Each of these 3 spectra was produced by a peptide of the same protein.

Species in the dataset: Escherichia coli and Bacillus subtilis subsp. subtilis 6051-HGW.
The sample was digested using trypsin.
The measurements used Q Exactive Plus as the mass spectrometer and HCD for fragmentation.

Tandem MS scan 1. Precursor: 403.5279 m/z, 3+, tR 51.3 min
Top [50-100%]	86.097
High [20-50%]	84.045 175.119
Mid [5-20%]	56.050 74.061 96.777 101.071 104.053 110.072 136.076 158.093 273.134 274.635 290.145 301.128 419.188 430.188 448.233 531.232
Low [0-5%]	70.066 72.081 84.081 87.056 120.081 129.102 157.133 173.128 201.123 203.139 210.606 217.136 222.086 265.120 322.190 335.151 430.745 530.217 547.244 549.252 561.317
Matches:
1) HYFTLQEDR - near certain, 99%
Ions assigned: {"74.06": "immonium T", "84.05": "immonium E-H2O", "86.10": "immonium L/I", "101.07": "immonium Q", "110.07": "immonium H", "120.08": "immonium F", "136.08": "immonium Y", "158.09": "y1-NH3", "175.12": "y1", "265.12": "y4-H2O^2+", "273.13": "a2", "290.15": "y2", "301.13": "b2", "419.19": "y3", "430.19": "b3-H2O", "530.22": "y4-NH3", "531.23": "b4-H2O", "547.24": "y4", "549.25": "b4"}

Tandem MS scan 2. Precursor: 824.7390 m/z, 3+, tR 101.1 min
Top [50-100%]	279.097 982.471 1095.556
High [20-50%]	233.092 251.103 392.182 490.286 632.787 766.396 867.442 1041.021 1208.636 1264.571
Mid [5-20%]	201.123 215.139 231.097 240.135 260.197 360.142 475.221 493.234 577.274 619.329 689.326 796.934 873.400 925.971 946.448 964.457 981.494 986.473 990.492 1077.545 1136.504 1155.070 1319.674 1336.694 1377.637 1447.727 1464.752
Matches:
1) YDLTEEEKQQILDTFETEIK - near certain, 99%
Ions assigned: {"215.14": "internal-LT", "231.10": "internal-TE", "251.10": "a2", "260.20": "y2", "279.10": "b2", "360.14": "internal-TEE", "392.18": "b3", "475.22": "b4-H2O", "490.29": "y4", "493.23": "b4", "619.33": "y5", "632.79": "b10^2+", "689.33": "b11^2+", "766.40": "y6", "796.93": "y13^2+", "867.44": "y7", "925.97": "y15^2+", "964.46": "y8-H2O", "981.49": "y16-H2O^2+", "982.47": "y8", "990.49": "y16^2+", "1041.02": "y17^2+", "1077.55": "y9-H2O", "1095.56": "y9", "1136.50": "b9", "1155.07": "y19^2+", "1208.64": "y10", "1264.57": "b10", "1319.67": "y11-NH3", "1336.69": "y11", "1377.64": "b11", "1447.73": "y12-NH3", "1464.75": "y12"}

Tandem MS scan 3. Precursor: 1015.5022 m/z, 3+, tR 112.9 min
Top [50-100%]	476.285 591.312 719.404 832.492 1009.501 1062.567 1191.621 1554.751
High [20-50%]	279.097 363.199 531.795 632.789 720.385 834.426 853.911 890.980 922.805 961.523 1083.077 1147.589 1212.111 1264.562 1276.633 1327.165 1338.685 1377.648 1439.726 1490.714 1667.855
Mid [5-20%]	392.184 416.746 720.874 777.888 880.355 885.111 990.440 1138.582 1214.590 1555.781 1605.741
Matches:
1) YDLTEEEKQQILDTFETEIKDISTR - near certain, 99%
Ions assigned: {"279.10": "b2", "363.20": "y3", "392.18": "b3", "416.75": "y7^2+", "476.29": "y4", "531.80": "y9^2+", "591.31": "y5", "632.79": "b10^2+", "719.40": "y6", "720.39": "y12^2+", "777.89": "y13^2+", "832.49": "y7", "834.43": "y14^2+", "853.91": "b14^2+", "880.36": "b7", "885.11": "y22^3+", "890.98": "y15^2+", "922.81": "y23^3+", "961.52": "y8", "990.44": "b8-H2O", "1009.50": "precursor-H2O^3+", "1062.57": "y9", "1083.08": "y18^2+", "1138.58": "y19-H2O^2+", "1147.59": "y19^2+", "1191.62": "y10", "1212.11": "y20^2+", "1264.56": "b10", "1276.63": "y21^2+", "1327.17": "y22^2+", "1338.69": "y11", "1377.65": "b11", "1439.73": "y12", "1490.71": "b12", "1554.75": "y13", "1605.74": "b13", "1667.86": "y14"}

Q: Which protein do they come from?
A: Acireductone dioxygenase (mtnD, O31669, Bacillus subtilis).

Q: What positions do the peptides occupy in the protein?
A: YDLTEEEKQQILDTFETEIK (47-66), YDLTEEEKQQILDTFETEIKDISTR (47-71), HYFTLQEDR (145-153).

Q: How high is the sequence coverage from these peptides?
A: Sequence coverage: 34/178 residues, 19%.